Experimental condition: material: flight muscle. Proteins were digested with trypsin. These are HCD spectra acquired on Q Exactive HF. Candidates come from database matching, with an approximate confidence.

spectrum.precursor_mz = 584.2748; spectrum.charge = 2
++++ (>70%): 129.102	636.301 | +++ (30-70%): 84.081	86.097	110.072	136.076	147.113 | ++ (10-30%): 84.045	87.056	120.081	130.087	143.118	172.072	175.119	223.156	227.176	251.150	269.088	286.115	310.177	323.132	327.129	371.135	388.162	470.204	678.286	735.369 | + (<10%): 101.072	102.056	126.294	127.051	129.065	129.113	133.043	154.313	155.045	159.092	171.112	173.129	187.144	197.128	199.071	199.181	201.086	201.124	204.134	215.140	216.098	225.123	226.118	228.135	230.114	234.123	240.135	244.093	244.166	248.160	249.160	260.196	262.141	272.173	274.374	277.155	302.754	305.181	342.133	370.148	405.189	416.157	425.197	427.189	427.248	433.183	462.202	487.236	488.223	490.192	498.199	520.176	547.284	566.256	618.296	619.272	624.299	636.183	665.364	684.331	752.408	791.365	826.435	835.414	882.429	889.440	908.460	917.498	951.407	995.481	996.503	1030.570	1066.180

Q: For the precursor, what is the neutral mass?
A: The m/z less the proton mass (1.00728), all multiplied by 2, is 1166.535 Da.

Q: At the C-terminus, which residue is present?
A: Lysine, written K.

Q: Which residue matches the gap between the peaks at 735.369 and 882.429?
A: The match is phenylalanine (F): gap 147.060, residue mass 147.068.

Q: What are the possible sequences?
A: GNNFVPNDYK
Posterior probability: 0.99

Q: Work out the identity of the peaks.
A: y1 147.113; y2 310.177; y5 636.301; y6 735.369; y7 882.429; b2 172.072; b3 286.115; b4 433.183; y1-18 129.102; y1-17 130.087; y5-18 618.296; y5-17 619.272; b2-17 155.045; b3-17 269.088; b4-17 416.157; a4 405.189; internal PND 327.129; internal PNDY 490.192; immonium K-17 84.081; immonium N 87.056; immonium F 120.081; immonium Y 136.076

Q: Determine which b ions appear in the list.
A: b2, b3 and b4.

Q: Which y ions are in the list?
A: y1, y2, y5, y6 and y7.